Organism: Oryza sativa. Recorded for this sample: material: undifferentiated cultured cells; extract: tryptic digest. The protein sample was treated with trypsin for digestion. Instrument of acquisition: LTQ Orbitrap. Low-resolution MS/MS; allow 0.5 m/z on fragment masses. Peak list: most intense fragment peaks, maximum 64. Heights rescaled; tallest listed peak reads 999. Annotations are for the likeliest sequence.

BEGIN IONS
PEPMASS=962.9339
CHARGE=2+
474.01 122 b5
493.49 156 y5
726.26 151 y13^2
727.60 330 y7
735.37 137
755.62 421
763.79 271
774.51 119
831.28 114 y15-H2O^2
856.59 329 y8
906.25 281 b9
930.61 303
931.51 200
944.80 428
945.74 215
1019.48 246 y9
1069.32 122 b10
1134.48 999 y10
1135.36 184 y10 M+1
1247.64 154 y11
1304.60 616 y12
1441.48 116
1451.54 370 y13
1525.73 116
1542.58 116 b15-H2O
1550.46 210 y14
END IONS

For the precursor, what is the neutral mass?
Evaluating 2 × (m/z − 1.00728) gives 1923.853 Da.

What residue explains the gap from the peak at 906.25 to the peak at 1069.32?
The spacing of 163.07 matches tyrosine (Y), whose residue mass is 163.06.

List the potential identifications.
1. STGEVM[Oxidation]GIDYEFSGAFAK, very strong

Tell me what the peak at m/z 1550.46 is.
The peak at m/z 1550.46 belongs to y14, i.e. the last 14 residues (VMGIDYEFSGAFAK), charge 1+.

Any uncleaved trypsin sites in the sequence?
Zero missed sites.

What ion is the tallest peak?
The peak at m/z 1134.48 comes from y10, that is, the last 10 residues (DYEFSGAFAK), charge 1+.

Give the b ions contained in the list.
b5, b9 and b10.